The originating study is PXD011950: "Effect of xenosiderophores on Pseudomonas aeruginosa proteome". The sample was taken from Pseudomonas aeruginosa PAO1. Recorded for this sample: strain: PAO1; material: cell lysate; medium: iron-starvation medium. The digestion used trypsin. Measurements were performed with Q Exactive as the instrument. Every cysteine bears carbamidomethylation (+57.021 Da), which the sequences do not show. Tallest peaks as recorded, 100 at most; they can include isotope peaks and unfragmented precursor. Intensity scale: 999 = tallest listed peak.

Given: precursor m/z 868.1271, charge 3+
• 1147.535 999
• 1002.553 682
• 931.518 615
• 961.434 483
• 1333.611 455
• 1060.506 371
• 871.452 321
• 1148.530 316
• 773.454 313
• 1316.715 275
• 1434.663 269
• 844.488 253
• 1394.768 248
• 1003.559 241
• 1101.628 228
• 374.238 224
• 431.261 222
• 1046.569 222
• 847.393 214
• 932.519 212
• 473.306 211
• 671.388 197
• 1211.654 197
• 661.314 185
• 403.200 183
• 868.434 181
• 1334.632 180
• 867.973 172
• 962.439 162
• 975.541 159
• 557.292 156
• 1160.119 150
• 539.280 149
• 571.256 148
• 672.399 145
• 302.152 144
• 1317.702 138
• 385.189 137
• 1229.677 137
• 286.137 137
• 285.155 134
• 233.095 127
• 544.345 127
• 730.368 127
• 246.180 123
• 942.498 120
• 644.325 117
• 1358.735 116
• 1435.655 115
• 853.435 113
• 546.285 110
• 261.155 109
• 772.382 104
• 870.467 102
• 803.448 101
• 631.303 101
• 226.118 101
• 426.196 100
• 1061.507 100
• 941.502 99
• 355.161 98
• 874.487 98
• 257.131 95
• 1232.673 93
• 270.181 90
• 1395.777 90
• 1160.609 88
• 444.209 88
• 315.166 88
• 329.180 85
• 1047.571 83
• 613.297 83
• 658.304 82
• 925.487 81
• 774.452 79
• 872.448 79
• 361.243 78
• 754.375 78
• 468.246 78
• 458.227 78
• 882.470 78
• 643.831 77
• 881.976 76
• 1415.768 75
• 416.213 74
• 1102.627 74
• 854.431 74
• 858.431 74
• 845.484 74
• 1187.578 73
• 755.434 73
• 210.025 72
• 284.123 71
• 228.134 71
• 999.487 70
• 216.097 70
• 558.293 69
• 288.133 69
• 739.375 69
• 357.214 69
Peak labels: 246.180: y2 +VK, 374.238: y3 +Q, 473.306: y4 +V, 544.345: y5 +A, 773.454: y7 +TQ, 844.488: y8 +A, 931.518: y9 +S, 1002.553: y10 +A, 1101.628: y11 +V, 1229.677: y13 +GA, 1316.715: y14 +S, 1415.768: y15 +V, 286.137: b3 +AVD, 444.209: b5 +AS, 557.292: b6 +L, 644.325: b7 +S, 772.382: b8 +Q, 871.452: b9 +V, 1187.578: b12 +STQ, 357.214: y3-NH3, 755.434: y7-H2O, 1211.654: y13-H2O, 426.196: b5-H2O, 539.280: b6-H2O, 754.375: b8-H2O, 853.435: b9-H2O, 416.213: a5, 216.097: SGA internal, 228.134: GAV internal, 315.166: SQV internal, 329.180: LSQ internal, 558.293: b6 iso1, 774.452: y7 iso1, 845.484: y8 iso1, 854.431: b9-H2O iso1, 872.448: b9 iso1, 932.519: y9 iso1, 1003.559: y10 iso1, 1102.627: y11 iso1
What it could be: {"AVDASLSQVSTQVSGAVASATQAVQVK": "firm"}
Error: -0.6 ppm; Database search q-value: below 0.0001; Species: Pseudomonas aeruginosa; Observed mass: 2601.359 Da; Order not shown by the fragments: A1-D3, A4-S5, S10-Q12, G15-A16, T21-Q22, V26-K27
Another precursor seems to contribute: GLMTWSVNWDDGLNK (2+, m/z 868.41): 261.155: y2, 302.152: b3, 403.200: b4, 431.261: y4, 546.285: y5, 661.314: y6, 847.393: y7, 961.434: y8, 1060.506: y9, 1147.535: y10, 1333.611: y11, 1434.663: y12